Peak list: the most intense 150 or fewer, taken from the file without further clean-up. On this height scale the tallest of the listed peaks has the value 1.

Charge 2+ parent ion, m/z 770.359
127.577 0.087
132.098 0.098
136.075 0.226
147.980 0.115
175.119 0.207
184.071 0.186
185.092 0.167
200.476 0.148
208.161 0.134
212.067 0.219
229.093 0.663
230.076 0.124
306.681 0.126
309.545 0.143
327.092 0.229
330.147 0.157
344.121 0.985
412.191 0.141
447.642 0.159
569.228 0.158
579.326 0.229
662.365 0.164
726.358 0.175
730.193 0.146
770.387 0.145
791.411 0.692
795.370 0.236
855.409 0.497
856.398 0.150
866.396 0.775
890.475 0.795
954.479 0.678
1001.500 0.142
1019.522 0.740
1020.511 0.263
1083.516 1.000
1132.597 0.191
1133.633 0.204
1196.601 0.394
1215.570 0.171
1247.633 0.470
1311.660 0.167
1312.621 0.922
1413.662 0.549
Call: NNDLEVEM[Oxidation]YIQR (confident)
Chemical formula: C64H102N18O24S; Calculated monoisotopic mass: 1538.7035 Da; Explained intensity: 60%; Bond coverage: 8 of 11; Protein's organism: Trichoplusia ni; Residues whose order the peaks leave open: Y9-Q11
Fragment ions:
mz,ion
175.119,y1
579.326,y4
726.358,y5
855.409,y6
954.479,y7
1083.516,y8
1196.601,y9
229.093,b2
344.121,b3
662.365,y5-CH4SO
791.411,y6-CH4SO
890.475,y7-CH4SO
1019.522,y8-CH4SO
1132.597,y9-CH4SO
1247.633,y10-CH4SO
212.067,b2-NH3
327.092,b3-NH3
136.075,immonium Y

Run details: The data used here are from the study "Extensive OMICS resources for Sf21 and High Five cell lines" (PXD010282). Organisms in this study: Spodoptera frugiperda and Trichoplusia ni. Experimental condition: strain: High Five; material: cells; extract: tryptic peptides, high pH reversed-phase prefractionated; method: MaxQuant Andromeda peak list, HCD FTMS. Peptides were produced with trypsin as the protease. Peaks come from MaxQuant's processed lists, in which most multiply charged fragments are given as 1+.